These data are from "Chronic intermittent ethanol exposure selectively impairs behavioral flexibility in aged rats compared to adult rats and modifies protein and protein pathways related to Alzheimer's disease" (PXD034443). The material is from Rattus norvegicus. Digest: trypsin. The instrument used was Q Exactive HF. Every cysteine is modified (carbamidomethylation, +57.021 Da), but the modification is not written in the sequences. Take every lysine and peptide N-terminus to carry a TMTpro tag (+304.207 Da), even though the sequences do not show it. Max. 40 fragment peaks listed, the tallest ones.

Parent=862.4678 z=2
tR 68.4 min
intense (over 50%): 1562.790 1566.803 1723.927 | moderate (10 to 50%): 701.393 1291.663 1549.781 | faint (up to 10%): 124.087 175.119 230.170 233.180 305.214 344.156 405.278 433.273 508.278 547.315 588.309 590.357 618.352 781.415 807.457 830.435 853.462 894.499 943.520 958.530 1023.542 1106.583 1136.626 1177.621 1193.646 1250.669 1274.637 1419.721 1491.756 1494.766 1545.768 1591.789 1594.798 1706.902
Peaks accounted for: 175.12 -> y1 +R, 588.31 -> y6, 701.39 -> y7 +L, 830.44 -> y8 +E, 943.52 -> y9 +L, 1106.58 -> y10 +Y, 1177.62 -> y11 +A, 1291.66 -> y12 +N, 433.27 -> b1 +Q, 547.32 -> b2 +N, 618.35 -> b3 +A, 781.42 -> b4 +Y, 894.50 -> b5 +L, 1023.54 -> b6 +E, 1136.63 -> b7 +L, 1193.65 -> b8 +G, 1250.67 -> b9 +G, 344.16 -> y3-NH3, 1274.64 -> y12-NH3, 405.28 -> a1, 590.36 -> a3, 853.46 -> precursor-H2O++, 1723.93 -> precursor, 305.21 -> cleaved tag
Possible peptides:
* QNAYLELGGLGER [50%]
* QNAYIELGGLGER [50%]
Leucine and isoleucine cannot be told apart here.
Observed mass: 1722.921 Da